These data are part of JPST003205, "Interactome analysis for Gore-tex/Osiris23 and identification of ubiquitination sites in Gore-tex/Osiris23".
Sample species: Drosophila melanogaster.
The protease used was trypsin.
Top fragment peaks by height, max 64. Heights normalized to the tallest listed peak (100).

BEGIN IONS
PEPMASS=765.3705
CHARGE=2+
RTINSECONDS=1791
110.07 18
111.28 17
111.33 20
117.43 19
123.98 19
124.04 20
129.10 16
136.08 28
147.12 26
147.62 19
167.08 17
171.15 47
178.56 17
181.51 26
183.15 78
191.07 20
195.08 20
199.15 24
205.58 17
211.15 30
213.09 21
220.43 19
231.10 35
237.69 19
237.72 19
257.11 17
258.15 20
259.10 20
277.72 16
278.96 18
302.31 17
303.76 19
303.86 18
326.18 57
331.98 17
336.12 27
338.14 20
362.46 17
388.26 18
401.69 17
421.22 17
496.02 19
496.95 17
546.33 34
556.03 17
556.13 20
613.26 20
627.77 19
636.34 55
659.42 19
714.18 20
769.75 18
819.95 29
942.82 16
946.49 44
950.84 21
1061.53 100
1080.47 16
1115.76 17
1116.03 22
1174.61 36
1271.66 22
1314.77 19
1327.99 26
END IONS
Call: EEPLDGDDIGTLQK - 0.99
Modifications: none | Theoretical neutral mass: 1528.7257 Da | Error: +0.5 ppm | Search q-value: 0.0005 | Order not fixed by the main ion series: G6-D8, G10-T11, L12-Q13
Explained peaks:
129.10 y1-H2O
147.12 y1
231.10 a2
258.15 y2-NH3
259.10 b2
326.18 internal PLD
338.14 b3-H2O
388.26 y3
546.33 y5
613.26 internal PLDGDD
636.34 y12 2+
659.42 y6
946.49 y9
1061.53 y10
1174.61 y11
1271.66 y12